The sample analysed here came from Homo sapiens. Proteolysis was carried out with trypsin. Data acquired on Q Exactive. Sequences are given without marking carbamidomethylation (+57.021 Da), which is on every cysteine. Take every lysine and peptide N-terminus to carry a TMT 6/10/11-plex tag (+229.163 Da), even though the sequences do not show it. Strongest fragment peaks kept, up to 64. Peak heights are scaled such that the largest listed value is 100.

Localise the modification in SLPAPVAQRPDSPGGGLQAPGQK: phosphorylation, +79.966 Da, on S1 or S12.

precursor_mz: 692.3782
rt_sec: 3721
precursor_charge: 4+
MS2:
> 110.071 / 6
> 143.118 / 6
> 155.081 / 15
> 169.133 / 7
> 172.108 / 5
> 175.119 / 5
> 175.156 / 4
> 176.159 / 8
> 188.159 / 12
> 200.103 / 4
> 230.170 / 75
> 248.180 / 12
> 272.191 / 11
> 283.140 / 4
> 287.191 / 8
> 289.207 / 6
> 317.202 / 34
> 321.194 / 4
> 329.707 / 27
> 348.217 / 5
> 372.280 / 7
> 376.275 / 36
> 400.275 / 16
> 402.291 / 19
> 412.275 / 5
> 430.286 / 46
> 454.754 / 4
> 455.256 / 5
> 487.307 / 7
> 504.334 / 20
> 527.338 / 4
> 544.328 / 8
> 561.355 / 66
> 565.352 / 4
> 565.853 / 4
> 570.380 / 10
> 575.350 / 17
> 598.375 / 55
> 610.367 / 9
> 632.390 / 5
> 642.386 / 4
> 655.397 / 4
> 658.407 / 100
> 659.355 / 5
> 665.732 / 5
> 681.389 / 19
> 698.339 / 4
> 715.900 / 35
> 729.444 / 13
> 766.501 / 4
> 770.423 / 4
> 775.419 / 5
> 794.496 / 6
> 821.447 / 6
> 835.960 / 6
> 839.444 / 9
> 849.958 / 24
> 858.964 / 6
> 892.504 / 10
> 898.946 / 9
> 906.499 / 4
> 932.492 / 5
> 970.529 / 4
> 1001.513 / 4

Answer: S12 (SLPAPVAQRPDS[Phospho]PGGGLQAPGQK). The assignment to S12 agrees with b1 at 317.202, b2 at 430.286 and b4 at 598.375, while the assignment to S1 does not.

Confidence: highly likely, 90%
Marked peaks: 155.081 = internal PG, 172.108 = internal AQ-CO, 200.103 = internal AQ, 230.170 = tag ion, 283.140 = internal PGQ, 289.207 = a1, 317.202 = b1, 321.194 = y4-NH3^2, 329.707 = y4^2, 376.275 = y1, 402.291 = a2, 412.275 = b2-H2O, 430.286 = b2, 487.307 = y2-NH3, 504.334 = y2, 527.338 = b3, 544.328 = y3-NH3, 561.355 = y3, 570.380 = a4, 575.350 = b9^2, 598.375 = b4, 658.407 = y4, 681.389 = b11^2, 715.900 = b12-H3PO4^2, 729.444 = y5, 766.501 = a6, 794.496 = b6, 821.447 = b15-H3PO4^2, 849.958 = b16-H3PO4^2, 898.946 = b16^2, 906.499 = b17-H3PO4^2, 970.529 = b18-H3PO4^2